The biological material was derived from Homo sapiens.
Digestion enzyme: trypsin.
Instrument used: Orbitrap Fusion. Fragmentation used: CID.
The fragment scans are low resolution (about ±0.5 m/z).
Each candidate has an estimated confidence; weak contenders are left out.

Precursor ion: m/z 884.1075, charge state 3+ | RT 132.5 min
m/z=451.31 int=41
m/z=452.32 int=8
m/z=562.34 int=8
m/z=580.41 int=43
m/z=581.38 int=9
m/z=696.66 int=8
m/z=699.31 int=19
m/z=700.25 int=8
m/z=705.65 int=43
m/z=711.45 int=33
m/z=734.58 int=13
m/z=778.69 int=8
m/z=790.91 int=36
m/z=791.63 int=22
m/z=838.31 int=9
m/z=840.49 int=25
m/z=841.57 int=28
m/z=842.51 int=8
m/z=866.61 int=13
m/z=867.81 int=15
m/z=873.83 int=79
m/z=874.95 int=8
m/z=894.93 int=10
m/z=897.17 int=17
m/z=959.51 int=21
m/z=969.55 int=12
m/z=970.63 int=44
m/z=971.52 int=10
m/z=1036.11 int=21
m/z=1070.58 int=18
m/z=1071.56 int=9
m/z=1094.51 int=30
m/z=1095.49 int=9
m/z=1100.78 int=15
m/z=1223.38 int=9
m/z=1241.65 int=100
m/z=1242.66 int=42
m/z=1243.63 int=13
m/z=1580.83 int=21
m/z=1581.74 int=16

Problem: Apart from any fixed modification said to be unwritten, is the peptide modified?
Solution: Affirmative: a TMTpro tag on the N-terminus and a TMTpro tag on K17.

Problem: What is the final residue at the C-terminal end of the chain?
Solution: That is lysine (K).

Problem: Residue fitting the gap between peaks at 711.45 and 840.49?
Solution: The spacing of 129.04 matches glutamate (E), whose residue mass is 129.04.

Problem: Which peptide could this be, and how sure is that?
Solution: [TMTpro]-LTDSEDEFPEITEEMEK[TMTpro]
Match probability: 0.99
Alternative assignments: none in contention

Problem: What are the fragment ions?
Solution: y1 at 451.31 | y1 M+1 at 452.32 | y2-H2O at 562.34 | y2 at 580.41 | y2 M+1 at 581.38 | y9^2 at 705.65 | y3 at 711.45 | b10^2 at 734.58 | y10^2 at 778.69 | b11^2 at 790.91 | y4 at 840.49 | b12^2 at 841.57 | b13-H2O^2 at 897.17 | y5 at 969.55 | b14^2 at 970.63 | b15^2 at 1036.11 | y6 at 1070.58 | y6 M+1 at 1071.56 | b7 at 1094.51 | b7 M+1 at 1095.49 | b16^2 at 1100.78 | b8 at 1241.65 | b8 M+1 at 1242.66 | b11 at 1580.83 | b11 M+1 at 1581.74